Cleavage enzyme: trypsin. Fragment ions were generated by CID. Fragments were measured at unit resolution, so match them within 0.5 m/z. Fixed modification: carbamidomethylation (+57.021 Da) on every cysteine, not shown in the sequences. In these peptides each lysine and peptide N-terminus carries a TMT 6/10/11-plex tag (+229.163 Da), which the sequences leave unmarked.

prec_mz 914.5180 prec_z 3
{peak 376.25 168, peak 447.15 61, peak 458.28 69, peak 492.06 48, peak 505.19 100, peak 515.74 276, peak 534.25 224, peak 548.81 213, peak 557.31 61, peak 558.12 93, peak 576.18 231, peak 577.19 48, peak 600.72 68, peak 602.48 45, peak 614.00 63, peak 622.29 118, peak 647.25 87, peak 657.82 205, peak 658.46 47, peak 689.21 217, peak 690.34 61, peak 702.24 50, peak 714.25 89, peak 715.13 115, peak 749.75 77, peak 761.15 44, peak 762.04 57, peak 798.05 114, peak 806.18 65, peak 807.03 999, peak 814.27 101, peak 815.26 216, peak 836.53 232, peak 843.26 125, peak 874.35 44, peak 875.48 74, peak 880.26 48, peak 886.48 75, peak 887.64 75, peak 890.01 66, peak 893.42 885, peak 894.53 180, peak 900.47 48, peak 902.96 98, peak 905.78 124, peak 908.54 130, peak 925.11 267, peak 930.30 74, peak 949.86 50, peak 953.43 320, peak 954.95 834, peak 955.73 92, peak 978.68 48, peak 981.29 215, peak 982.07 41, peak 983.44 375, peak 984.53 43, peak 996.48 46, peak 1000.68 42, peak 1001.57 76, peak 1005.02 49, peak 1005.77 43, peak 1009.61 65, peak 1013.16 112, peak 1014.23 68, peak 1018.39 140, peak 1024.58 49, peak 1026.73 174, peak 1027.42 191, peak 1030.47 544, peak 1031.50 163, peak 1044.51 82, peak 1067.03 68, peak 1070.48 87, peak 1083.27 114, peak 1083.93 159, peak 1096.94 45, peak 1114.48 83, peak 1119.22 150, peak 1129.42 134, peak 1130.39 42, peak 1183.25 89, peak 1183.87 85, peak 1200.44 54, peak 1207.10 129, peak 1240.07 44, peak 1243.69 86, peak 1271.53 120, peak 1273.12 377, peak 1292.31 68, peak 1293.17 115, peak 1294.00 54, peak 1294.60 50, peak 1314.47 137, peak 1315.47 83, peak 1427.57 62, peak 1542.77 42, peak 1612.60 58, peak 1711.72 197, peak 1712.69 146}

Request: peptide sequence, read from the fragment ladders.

The neutral mass of the precursor (m/z 914.5180, 3+) is 2740.532 Da.

From the C-terminus, the y series, with water plus one proton (19.018) as its origin:
y1 376.25: +357.23 = K(+229.16)
y2 505.19: +128.94 = E
y3 576.18: +70.99 = A
y4 689.21: +113.03 = L/I
y5 836.53: +147.32 = F
y6 893.42: +56.89 = G
y7 1030.47: +137.05 = H
y8 1129.42: +98.95 = V
y9 1200.44: +71.02 = A
Step from the last y ion to MH+: 1541.10 = a stretch that the mass alone does not identify

b series, read from the N-terminus, starting from a proton (1.007):
b ion 715.13: +714.12 = perhaps K(+229.16) + Q, after taking off the terminal +229.16 (order unknown)
b ion 843.26: +128.13 = Q
b ion 900.47: +57.21 = G
b ion 1001.57: +101.10 = T
b ion 1114.48: +112.91 = L/I
b ion 1243.69: +129.21 = E
b ion 1612.60: +368.91 = a stretch that the mass alone does not identify
b ion 1711.72: +99.12 = V

Given the precursor mass, the b ion at 1243.69 and the y ion at 1200.44 break bonds that are 298.42 apart: a stretch that the mass alone does not identify

These steps get as far as <714.12>QGTLE<298.42>AVHGFLAEK, leaving the gaps open. Mass does not tell L from I, so L stands for either.

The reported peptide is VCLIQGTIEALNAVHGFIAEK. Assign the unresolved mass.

- [TMT6plex]-VC[Carbamidomethyl]LI: calculated 714.430, observed 714.12
- ALN: calculated 298.164, observed 298.42
The peptide's calculated mass is 2740.535 Da.

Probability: 99%
Assigned peaks: {"y1": 376.25, "y6++": 447.15, "y2": 505.19, "y7++": 515.74, "y3": 576.18, "y3 13C": 577.19, "y9++": 600.72, "y10++ or b10++": 657.82, "y4": 689.21, "y4 13C": 690.34, "b4": 715.13, "y12++": 749.75, "b13-H2O++": 798.05, "b13++": 807.03, "y13++": 814.27, "y5": 836.53, "b5": 843.26, "y6-H2O": 875.48, "y6": 893.42, "y6 13C": 894.53, "b6": 900.47, "precursor-H2O+++": 908.54, "b15++": 925.11, "y16++": 949.86, "b16++": 953.43, "b7-H2O": 983.44, "b7-H2O 13C": 984.53, "b7": 1001.57, "b17++": 1027.42, "y7": 1030.47, "y7 13C": 1031.50, "y18++": 1070.48, "b18++": 1083.93, "b8": 1114.48, "b19++": 1119.22, "y8": 1129.42, "y8 13C": 1130.39, "b20++": 1183.87, "y9": 1200.44, "y20++": 1207.10, "b9": 1243.69, "b10 or y10": 1314.47, "b13": 1612.60, "b14": 1711.72, "b14 13C": 1712.69}